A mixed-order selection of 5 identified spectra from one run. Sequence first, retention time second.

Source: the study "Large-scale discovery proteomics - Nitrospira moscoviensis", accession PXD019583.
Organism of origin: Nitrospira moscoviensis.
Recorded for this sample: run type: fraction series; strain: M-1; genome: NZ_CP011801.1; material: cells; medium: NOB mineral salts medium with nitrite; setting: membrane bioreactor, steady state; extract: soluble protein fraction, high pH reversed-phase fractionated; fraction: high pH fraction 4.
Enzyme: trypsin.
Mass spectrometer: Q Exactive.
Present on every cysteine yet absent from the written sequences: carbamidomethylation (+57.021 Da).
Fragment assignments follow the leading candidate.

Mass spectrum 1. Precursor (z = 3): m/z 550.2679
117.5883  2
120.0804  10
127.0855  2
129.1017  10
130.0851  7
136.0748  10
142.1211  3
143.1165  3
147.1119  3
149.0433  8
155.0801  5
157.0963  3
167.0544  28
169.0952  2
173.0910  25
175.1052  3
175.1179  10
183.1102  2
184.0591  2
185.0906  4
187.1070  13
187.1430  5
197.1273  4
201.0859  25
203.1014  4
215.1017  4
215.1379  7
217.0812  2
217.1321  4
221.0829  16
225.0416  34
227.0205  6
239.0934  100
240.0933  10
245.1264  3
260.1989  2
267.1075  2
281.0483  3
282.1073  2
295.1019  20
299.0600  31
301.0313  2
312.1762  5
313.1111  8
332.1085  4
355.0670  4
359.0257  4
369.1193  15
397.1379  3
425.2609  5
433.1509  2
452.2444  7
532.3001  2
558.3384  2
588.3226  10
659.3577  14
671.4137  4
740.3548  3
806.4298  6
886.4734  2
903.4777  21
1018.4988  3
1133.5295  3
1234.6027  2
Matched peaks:
| m/z | ion |
|---|---|
| 120.0804 | immonium F |
| 136.0748 | immonium Y |
| 173.0910 | a2 |
| 175.1179 | y1 |
| 201.0859 | b2 |
| 312.1762 | y2 |
| 332.1085 | int. TDD |
| 425.2609 | y3 |
| 433.1509 | int. TTDD |
| 452.2444 | y7²⁺ |
| 588.3226 | y4 |
| 659.3577 | y5 |
| 806.4298 | y6 |
| 903.4777 | y7 |
| 1018.4988 | y8 |
| 1133.5295 | y9 |
Leading candidate: AEITTDDPFAYLHR
Reliability: confident, 99%
Other contenders: none found
Elution time: 70.6 minutes

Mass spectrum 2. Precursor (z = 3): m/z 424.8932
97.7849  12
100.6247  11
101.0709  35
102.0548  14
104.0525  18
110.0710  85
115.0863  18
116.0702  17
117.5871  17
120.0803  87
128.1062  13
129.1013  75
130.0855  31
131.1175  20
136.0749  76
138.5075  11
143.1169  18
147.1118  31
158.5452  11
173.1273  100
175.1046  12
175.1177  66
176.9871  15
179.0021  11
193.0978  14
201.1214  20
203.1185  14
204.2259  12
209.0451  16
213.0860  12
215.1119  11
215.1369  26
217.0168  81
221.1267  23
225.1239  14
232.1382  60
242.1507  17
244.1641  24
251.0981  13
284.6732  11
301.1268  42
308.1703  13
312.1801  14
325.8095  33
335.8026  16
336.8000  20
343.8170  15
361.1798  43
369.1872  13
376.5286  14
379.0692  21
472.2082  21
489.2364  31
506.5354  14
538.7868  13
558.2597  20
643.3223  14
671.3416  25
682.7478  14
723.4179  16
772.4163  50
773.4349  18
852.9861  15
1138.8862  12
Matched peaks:
| m/z | ion |
|---|---|
| 101.0709 | immonium Q |
| 102.0548 | immonium E |
| 110.0710 | immonium H |
| 136.0749 | immonium Y |
| 173.1273 | a2 |
| 175.1177 | y1 |
| 201.1214 | b2 |
| 215.1119 | y2-NH3 |
| 232.1382 | y2 |
| 308.1703 | int. HGL |
| 361.1798 | y3 |
| 472.2082 | y4-NH3 |
| 489.2364 | y4 |
| 558.2597 | b5 |
| 671.3416 | b6 |
| 772.4163 | y7 |
Leading candidate: SLYHGLLQEGR
Reliability: confident, 99%
Other contenders: none found
Elution time: 40.2 minutes

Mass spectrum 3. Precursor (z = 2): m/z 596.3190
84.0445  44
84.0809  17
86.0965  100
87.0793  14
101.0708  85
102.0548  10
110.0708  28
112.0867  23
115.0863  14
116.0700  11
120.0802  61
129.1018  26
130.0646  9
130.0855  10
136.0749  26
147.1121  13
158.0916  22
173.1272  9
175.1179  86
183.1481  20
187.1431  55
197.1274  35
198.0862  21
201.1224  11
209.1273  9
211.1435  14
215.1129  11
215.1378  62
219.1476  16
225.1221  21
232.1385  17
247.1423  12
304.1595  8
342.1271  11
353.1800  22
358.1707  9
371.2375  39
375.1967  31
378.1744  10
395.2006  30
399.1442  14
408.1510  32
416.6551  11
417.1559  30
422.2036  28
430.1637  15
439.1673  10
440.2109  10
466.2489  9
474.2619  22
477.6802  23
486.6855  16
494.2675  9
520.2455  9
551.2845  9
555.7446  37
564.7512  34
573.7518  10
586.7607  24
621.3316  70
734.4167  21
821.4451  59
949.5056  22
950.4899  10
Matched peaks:
| m/z | ion |
|---|---|
| 84.0445 | immonium E-H2O |
| 86.0965 | immonium L/I |
| 101.0708 | immonium Q |
| 102.0548 | a1 |
| 112.0867 | immonium R-NH3 |
| 120.0802 | immonium F |
| 158.0916 | y1-NH3 |
| 173.1272 | int. SI-CO |
| 175.1179 | y1 |
| 201.1224 | int. SI |
| 215.1378 | a2 |
| 219.1476 | int. FV-CO |
| 225.1221 | b2-H2O |
| 247.1423 | int. FV |
| 304.1595 | y2 |
| 353.1800 | b3-H2O |
| 358.1707 | y3-NH3 |
| 375.1967 | y3 |
| 440.2109 | b4-H2O |
| 466.2489 | y8-H2O²⁺ |
| 474.2619 | y4 |
| 621.3316 | y5 |
| 734.4167 | y6 |
| 821.4451 | y7 |
| 949.5056 | y8 |
Leading candidate: ELQSIFVAER
Reliability: confident, 99%
Other contenders: none found
Elution time: 56.4 minutes

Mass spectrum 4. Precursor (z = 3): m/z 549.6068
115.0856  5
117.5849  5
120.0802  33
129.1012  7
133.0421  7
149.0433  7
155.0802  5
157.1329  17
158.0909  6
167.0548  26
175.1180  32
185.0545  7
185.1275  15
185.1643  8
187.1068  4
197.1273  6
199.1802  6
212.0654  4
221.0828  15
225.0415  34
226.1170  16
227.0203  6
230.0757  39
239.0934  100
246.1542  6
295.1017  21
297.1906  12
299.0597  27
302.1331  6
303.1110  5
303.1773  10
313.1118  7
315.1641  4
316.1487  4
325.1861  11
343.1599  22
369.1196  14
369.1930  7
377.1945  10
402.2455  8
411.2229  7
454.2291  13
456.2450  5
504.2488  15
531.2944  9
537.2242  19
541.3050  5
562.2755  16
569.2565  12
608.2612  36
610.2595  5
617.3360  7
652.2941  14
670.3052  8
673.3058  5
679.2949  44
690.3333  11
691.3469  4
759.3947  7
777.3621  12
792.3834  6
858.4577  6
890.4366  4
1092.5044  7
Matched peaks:
| m/z | ion |
|---|---|
| 133.0421 | immonium C(cam) |
| 158.0909 | y1-NH3 |
| 175.1180 | y1 |
| 212.0654 | b2-H2O |
| 230.0757 | b2 |
| 302.1331 | int. VSD |
| 303.1773 | y2 |
| 315.1641 | a3 |
| 316.1487 | int. SDL |
| 343.1599 | b3 |
| 402.2455 | y3 |
| 456.2450 | b4 |
| 562.2755 | y4 |
| 673.3058 | y5-NH3 |
| 690.3333 | y5 |
| 777.3621 | y6 |
| 890.4366 | y7 |
| 1092.5044 | y9 |
Leading candidate: DNLIVSDLSQCVQR
Reliability: confident, 99%
Other contenders: none found
Probably co-isolated: IAPGAVEDTLAACMAR, charge 3, m/z 549.27; its peaks: b2 185.1275, y2 246.1542, y3 377.1945, y4 537.2242, y5 608.2612, y6 679.2949, y7 792.3834
Elution time: 73.2 minutes

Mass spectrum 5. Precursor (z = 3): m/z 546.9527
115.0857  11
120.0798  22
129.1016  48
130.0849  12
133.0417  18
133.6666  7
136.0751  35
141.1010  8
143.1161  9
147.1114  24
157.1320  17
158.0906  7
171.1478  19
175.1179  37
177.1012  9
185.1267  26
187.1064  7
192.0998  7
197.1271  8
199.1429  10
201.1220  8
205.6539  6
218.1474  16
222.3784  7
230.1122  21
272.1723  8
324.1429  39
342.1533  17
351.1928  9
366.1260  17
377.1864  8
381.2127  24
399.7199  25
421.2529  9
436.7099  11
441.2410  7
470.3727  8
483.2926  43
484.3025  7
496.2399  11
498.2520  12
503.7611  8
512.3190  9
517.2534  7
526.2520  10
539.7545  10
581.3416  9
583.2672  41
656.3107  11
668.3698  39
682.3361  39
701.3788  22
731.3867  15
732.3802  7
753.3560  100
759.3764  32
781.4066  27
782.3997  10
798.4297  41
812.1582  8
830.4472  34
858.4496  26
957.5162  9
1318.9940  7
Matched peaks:
| m/z | ion |
|---|---|
| 129.1016 | y1-H2O |
| 130.0849 | y1-NH3 |
| 133.0417 | immonium C(cam) |
| 136.0751 | immonium Y |
| 147.1114 | y1 |
| 201.1220 | y2-NH3 |
| 218.1474 | y2 |
| 366.1260 | int. SDY |
| 381.2127 | y3 |
| 496.2399 | y4 |
| 512.3190 | b4 |
| 581.3416 | b5-H2O |
| 583.2672 | y5 |
| 682.3361 | y6 |
| 731.3867 | a6 |
| 759.3764 | b6 |
| 781.4066 | y7 |
| 830.4472 | a7 |
| 858.4496 | b7 |
| 957.5162 | b8 |
Leading candidate: LRELSCVVVSDYAK
Reliability: confident, 99%
Other contenders: none found
Elution time: 51.7 minutes